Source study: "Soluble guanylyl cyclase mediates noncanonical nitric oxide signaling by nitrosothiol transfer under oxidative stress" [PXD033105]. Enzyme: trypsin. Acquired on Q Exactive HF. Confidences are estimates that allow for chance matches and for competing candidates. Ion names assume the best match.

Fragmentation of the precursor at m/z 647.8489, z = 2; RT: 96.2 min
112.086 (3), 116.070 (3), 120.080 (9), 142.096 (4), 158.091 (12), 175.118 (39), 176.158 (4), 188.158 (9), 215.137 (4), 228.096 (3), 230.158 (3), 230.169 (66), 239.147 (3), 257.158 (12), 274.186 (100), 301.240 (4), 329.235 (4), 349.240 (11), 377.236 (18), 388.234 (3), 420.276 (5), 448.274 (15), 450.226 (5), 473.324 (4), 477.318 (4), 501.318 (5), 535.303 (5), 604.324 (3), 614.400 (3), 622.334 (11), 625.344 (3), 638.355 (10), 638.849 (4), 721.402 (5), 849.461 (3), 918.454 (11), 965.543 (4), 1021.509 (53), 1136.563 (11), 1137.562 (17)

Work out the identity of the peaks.
175.118 = y1, 274.186 = y2, 918.454 = y9, 377.236 = b1, 448.274 = b2, 535.303 = b3, 622.334 = b4, 721.402 = b5, 849.461 = b6, 1021.509 = b8, 158.091 = y1-NH3, 257.158 = y2-NH3, 604.324 = b4-H2O, 349.240 = a1, 420.276 = a2, 638.849 = precursor-H2O++, 112.086 = imm R-NH3, 120.080 = imm F, 230.169 = tag ion

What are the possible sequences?
[TMT6plex]-FASSVQGDVR (0.99)

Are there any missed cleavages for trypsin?
No missed sites.

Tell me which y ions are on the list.
y1, y2 and y9.

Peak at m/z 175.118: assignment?
The signal at m/z 175.118 is annotated y1: the last residue (R), charge 1+.